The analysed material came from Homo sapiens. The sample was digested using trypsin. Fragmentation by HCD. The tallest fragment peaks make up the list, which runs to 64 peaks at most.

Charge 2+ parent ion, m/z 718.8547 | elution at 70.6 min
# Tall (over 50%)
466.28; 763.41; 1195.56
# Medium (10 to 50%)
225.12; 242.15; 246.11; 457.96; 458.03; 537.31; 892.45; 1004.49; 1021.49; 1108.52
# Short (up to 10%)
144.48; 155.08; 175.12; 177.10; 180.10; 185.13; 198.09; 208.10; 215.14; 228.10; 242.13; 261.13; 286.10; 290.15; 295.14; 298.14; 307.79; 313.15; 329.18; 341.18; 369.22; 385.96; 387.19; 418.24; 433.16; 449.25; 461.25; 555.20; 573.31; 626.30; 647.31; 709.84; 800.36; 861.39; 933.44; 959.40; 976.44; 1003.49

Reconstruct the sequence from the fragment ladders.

At charge 2+, a precursor m/z of 718.8547 gives a neutral mass of 1435.695 Da.

y series read C-terminus first; origin at water plus a proton (19.018):
y1 175.12: +156.10 = R
y3 369.22: +194.10 = possibly G + H, or P + P
y4 466.28: +97.06 = P
y5 537.31: +71.03 = A
y7 763.41: +226.10 = possibly E + P
y8 892.45: +129.04 = E
y9 1021.49: +129.04 = tentatively E
y10 1108.52: +87.03 = S
y11 1195.56: +87.04 = S
Delta mass, final y ion to intact peptide (MH+): 241.14 = possibly L/I + Q

From a start of one proton (1.007), the b ions read from the N-terminal end:
b2 242.15: +241.14 = possibly L/I + Q
b3 329.18: +87.03 = S

Reading, N- to C-terminus: <241.14>SS<129.04>E<226.10>AP<194.10>R (unresolved stretches are given as masses).

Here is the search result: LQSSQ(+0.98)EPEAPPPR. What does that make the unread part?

- LQ: calculated 241.143, observed 241.14
- Q(+0.98): calculated 129.043, observed 129.04
- PE: calculated 226.095, observed 226.10
- PP: calculated 194.106, observed 194.10
Peptide mass: 1435.694 Da (calculated).

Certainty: confident
Interpreted peaks: y1 = 175.12; y3 = 369.22; y4 = 466.28; y5 = 537.31; y7 = 763.41; y8 = 892.45; y9 = 1021.49; y10 = 1108.52; y11 = 1195.56; b2 = 242.15; b3 = 329.18; y4-NH3 = 449.25; y9-H2O = 1003.49; b2-NH3 = 225.12; precursor-H2O++ = 709.84; int. PEA = 298.14; int. SSQ(+0.98)E = 433.16